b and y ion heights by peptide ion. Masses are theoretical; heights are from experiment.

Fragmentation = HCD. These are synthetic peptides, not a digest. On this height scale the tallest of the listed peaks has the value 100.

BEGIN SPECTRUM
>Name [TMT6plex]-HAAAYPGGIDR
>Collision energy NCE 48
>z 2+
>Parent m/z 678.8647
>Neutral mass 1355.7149
mass/charge,Abundance,annotation
175.12,100.0,y1
290.15,10.0,y2
367.23,63.0,b1
403.23,3.0,y3
438.27,49.0,b2
460.25,13.0,y4
509.30,52.0,b3
517.27,4.0,y5
580.34,52.0,b4
614.33,21.0,y6
743.40,6.0,b5
777.39,4.0,y7
848.43,6.0,y8
919.46,11.0,y9
990.50,12.0,y10
END SPECTRUM

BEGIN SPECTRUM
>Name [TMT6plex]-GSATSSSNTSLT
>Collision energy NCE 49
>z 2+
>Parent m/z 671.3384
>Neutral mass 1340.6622
mass/charge,Abundance,annotation
120.07,6.0,y1
233.15,5.0,y2
287.19,19.0,b1
374.22,53.0,b2
445.26,100.0,b3
546.31,76.0,b4
633.34,58.0,b5
720.37,32.0,b6
807.40,16.0,b7
921.45,13.0,b8
END SPECTRUM

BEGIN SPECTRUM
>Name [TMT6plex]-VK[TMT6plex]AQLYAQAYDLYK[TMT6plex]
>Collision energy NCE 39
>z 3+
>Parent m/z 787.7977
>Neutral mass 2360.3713
mass/charge,Abundance,annotation
329.24,9.0,b1
343.75,7.0,b2^2
376.28,57.0,y1
379.27,13.0,b3^2
384.23,2.0,y4^2
443.30,100.0,b4^2
499.84,84.0,b5^2
539.34,44.0,y2
581.37,78.0,b6^2
616.89,49.0,b7^2
652.42,37.0,y3
680.92,47.0,b8^2
686.50,6.0,b2
716.44,15.0,b9^2
757.53,5.0,b3
767.45,24.0,y4
797.97,1.0,b10^2
855.48,11.0,b11^2
885.59,11.0,b4
930.51,18.0,y5
998.68,7.0,b5
1001.55,14.0,y6
1129.61,4.0,y7
1161.74,6.0,b6
1200.65,5.0,y8
1232.78,5.0,b7
1360.84,1.0,b8
1363.71,2.0,y9
END SPECTRUM

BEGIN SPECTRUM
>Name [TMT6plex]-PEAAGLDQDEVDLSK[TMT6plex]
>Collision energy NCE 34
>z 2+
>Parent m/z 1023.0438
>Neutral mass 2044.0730
mass/charge,Abundance,annotation
376.28,42.4,y1
456.27,66.7,b2
463.31,45.5,y2
527.30,51.5,b3
576.39,100.0,y3
598.34,48.5,b4
655.36,27.3,b5
691.42,27.3,y4
768.45,21.2,b6
790.49,15.1,y5
883.47,54.5,b7
919.53,27.3,y6
1011.53,6.1,b8
1034.56,6.1,y7
1126.56,21.2,b9
1162.62,15.1,y8
1255.60,9.1,b10
1277.64,9.1,y9
1354.67,3.0,b11
1447.75,6.1,y11
1469.70,12.1,b12
1518.78,3.0,y12
END SPECTRUM

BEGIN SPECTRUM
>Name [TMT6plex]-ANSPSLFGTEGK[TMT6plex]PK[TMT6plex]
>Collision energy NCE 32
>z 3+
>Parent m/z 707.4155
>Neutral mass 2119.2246
mass/charge,Abundance,annotation
301.21,24.0,b1
376.28,8.0,y1
415.25,21.0,b2
415.80,5.0,y3^2
444.31,58.0,y4^2
473.33,100.0,y2
502.28,36.0,b3
508.83,12.0,y5^2
559.35,12.0,y6^2
587.86,22.0,y7^2
661.40,24.0,y8^2
686.37,24.0,b5
717.94,8.0,y9^2
761.46,6.0,y10^2
799.45,33.0,b6
809.98,48.0,y11^2
824.46,66.0,b12^2
830.59,3.0,y3
853.50,16.0,y12^2
872.99,1.0,b13^2
887.61,16.0,y4
910.52,20.0,y13^2
946.52,32.0,b7
1003.54,7.0,b8
1016.65,7.0,y5
1104.59,4.0,b9
1117.70,5.0,y6
1174.72,16.0,y7
1233.63,11.0,b10
1290.65,3.0,b11
1321.79,8.0,y8
1434.87,1.0,y9
1521.90,1.0,y10
1618.96,2.0,y11
1647.91,1.0,b12
END SPECTRUM

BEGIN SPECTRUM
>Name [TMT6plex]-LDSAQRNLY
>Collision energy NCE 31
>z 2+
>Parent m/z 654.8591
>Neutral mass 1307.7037
mass/charge,Abundance,annotation
343.25,16.7,b1
450.76,50.0,b6^2
458.28,83.3,b2
507.78,50.0,b7^2
545.31,16.7,b3
564.32,33.3,b8^2
616.35,50.0,b4
744.41,33.3,b5
851.44,100.0,y7
966.46,33.3,y8
END SPECTRUM

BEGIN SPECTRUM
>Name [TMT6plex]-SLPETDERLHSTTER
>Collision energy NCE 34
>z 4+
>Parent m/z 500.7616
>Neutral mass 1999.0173
mass/charge,Abundance,annotation
175.12,32.0,y1
304.16,4.0,y2
317.20,46.0,b1
365.68,2.0,y6^2
376.86,2.0,y9^3
405.21,11.0,y3
430.29,100.0,b2
500.27,26.0,y8^2
506.26,12.0,y4
524.25,2.0,y13^3
561.95,3.0,y14^3
564.79,42.0,y9^2
579.30,18.0,b8^2
593.29,22.0,y5
622.30,14.0,y10^2
635.85,5.0,b9^2
656.38,12.0,b4
672.83,27.0,y11^2
704.38,3.0,b10^2
730.35,7.0,y6
737.35,13.0,y12^2
785.88,7.0,y13^2
843.43,6.0,y7
872.46,5.0,b6
1001.50,1.0,b7
END SPECTRUM

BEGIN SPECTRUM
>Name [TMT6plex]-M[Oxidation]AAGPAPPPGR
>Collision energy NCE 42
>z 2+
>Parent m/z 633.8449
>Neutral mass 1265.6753
mass/charge,Abundance,annotation
175.12,48.0,y1
232.14,5.0,y2
329.19,13.0,y3
377.21,18.0,b1
410.23,10.0,y9^2
426.25,32.0,y4
448.24,12.0,b2
519.28,12.0,b3
523.30,100.0,y5
576.30,34.0,b4
594.34,5.0,y6
691.39,32.0,y7
744.39,36.0,b6
748.41,48.0,y8
819.45,38.0,y9
890.48,69.0,y10
END SPECTRUM

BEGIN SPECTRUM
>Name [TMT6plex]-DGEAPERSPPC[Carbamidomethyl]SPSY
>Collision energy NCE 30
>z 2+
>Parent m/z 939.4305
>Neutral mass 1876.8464
mass/charge,Abundance,annotation
269.11,16.0,y2
345.20,100.0,b1
366.17,64.0,y3
402.22,12.0,b2
453.20,23.0,y4
492.75,13.0,b7^2
531.26,94.0,b3
536.27,7.0,b8^2
584.79,7.0,b9^2
602.30,77.0,b4
633.32,7.0,b10^2
699.35,13.0,b5
710.28,14.0,y6
713.34,35.0,b11^2
756.85,78.0,b12^2
805.38,9.0,b13^2
807.33,91.0,y7
828.39,29.0,b6
848.89,45.0,b14^2
984.49,23.0,b7
1050.47,27.0,y9
1071.53,29.0,b8
1276.56,50.0,y11
1347.60,30.0,y12
1425.66,7.0,b11
1512.70,10.0,b12
1533.66,36.0,y14
END SPECTRUM